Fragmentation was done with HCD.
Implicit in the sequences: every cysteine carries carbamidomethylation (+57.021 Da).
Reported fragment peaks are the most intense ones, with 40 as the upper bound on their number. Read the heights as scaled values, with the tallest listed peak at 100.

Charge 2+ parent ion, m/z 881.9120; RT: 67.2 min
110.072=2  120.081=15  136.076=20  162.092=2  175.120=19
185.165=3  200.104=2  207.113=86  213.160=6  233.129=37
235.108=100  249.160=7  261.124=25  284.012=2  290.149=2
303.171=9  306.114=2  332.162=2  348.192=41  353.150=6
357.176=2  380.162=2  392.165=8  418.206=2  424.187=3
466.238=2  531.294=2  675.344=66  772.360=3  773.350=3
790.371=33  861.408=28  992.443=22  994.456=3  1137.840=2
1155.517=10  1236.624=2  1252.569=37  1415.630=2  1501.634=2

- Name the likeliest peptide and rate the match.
  SFIYPYMAN(deam)GSLQDR (0.99)

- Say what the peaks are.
  imm(F) 120.081, imm(Y) 136.076, y1 175.120, a2 207.113, YP-CO internal 233.129, b2 235.108, YP internal 261.124, y2 290.149, b3 348.192, LQD internal 357.176, PYM internal 392.165, y3 418.206, YPY internal 424.187, y4 531.294, y6 675.344, y7-H2O 772.360, y7-NH3 773.350, y7 790.371, y8 861.408, y9 992.443, y10 1155.517, y11 1252.569, y12 1415.630

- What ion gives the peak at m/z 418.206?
  The signal at m/z 418.206 corresponds to y3, namely the last 3 residues (QDR), charge 1+.